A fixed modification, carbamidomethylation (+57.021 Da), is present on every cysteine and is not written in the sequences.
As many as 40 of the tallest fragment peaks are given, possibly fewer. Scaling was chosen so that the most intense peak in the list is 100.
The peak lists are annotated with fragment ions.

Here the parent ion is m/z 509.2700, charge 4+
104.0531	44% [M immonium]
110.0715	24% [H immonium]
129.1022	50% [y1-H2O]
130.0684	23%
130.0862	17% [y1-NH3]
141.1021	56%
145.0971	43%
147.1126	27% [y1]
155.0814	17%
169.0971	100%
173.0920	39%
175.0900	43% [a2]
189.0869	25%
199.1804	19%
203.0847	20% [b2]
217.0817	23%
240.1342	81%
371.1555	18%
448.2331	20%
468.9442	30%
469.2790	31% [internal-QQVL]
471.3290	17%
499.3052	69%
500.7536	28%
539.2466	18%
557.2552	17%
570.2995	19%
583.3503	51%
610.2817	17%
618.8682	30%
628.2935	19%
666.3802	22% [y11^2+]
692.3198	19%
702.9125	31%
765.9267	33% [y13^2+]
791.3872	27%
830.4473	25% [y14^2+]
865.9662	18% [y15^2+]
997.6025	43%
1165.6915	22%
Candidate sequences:
1. MATAEAQSLHQQVLNKHK, very likely
PTMs: none | Organism: Homo sapiens

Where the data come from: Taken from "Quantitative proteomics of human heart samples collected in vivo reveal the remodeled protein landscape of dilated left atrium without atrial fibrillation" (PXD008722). The sample under study is from Homo sapiens. Sample conditions: material: right atrium biopsy; clinical group: mitral valve regurgitation; fraction: 8. The protein sample was treated with trypsin for digestion. Spectra from Q Exactive, fragmentation method HCD.